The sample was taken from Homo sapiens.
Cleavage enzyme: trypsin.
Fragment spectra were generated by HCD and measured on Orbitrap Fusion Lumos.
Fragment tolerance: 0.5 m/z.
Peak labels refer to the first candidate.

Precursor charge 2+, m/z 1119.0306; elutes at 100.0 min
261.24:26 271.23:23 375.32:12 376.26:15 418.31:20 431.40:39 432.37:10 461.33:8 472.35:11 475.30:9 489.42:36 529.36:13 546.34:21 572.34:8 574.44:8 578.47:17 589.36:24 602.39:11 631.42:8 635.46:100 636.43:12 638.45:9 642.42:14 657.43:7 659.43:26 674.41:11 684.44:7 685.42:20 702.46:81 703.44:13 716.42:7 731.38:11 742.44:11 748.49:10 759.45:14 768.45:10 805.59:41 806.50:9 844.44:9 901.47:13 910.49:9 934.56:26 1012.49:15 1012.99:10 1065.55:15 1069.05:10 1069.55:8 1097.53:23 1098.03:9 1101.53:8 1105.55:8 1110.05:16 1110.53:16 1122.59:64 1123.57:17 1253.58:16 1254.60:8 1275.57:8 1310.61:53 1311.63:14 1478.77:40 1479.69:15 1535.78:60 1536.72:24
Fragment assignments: 261.24 [y2]; 431.40 [y4]; 578.47 [y5]; 635.46 [y6]; 748.49 [y7]; 805.59 [y8]; 934.56 [y9]; 1065.55 [y10]; 1122.59 [y11]; 1253.58 [y12]; 1310.61 [y13]; 1478.77 [y15]; 1535.78 [y16]; 768.45 [y16^2]; 1012.49 [y21^2]; 1069.05 [y22^2]; 271.23 [b3]; 418.31 [b4]; 475.30 [b5]; 589.36 [b6]; 702.46 [b7]; 759.45 [b8]; 1105.55 [y11-17]; 572.34 [b6-17]; 684.44 [b7-18]; 685.42 [b7-17]; 742.44 [b8-17]; 910.49 [b10-17]; 1097.53 [b12-18]; 674.41 [a7]; 1110.05 [prec-18^2]; 432.37 [y4 M+1]; 636.43 [y6 M+1]; 703.44 [b7 M+1]; 806.50 [y8 M+1]; 1123.57 [y11 M+1]; 1254.60 [y12 M+1]; 1311.63 [y13 M+1]; 1479.69 [y15 M+1]; 1536.72 [y16 M+1]
Call: [Carbamyl]-GIGM[Oxidation]GNIGPAGMGMEGIGFGINK, 65%